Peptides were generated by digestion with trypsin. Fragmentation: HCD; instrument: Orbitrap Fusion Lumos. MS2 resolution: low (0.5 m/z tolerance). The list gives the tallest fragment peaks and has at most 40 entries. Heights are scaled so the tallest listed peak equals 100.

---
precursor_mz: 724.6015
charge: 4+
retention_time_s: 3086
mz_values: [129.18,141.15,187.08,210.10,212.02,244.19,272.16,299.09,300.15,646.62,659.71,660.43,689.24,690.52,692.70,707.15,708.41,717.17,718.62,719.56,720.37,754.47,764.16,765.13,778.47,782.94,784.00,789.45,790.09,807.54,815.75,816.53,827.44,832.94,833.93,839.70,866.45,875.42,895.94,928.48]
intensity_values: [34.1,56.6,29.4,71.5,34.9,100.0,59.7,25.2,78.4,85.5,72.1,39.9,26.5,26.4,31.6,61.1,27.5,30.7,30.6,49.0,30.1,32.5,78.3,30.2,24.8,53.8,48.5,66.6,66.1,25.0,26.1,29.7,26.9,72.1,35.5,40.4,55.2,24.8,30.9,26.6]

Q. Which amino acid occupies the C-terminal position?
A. Glutamine [Q].

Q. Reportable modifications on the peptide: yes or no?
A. No, none to report.

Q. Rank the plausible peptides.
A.
1. LWVMPNHQVLLGPEEDQDHIYHPQ (very strong, 99%)

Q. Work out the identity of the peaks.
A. 244.19 (y2); 754.47 (y12++); 782.94 (y13++); 839.70 (y14++); 895.94 (y15++); 789.45 (y20+++); 866.45 (y22+++); 928.48 (y23+++); 300.15 (b2); 272.16 (a2); 827.44 (y21-H2O+++ or y21-NH3+++)

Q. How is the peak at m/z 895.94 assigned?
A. The annotation at m/z 895.94 is y15++, which stands for the last 15 residues (LLGPEEDQDHIYHPQ), charge 2+.

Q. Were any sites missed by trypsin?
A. No missed cleavages.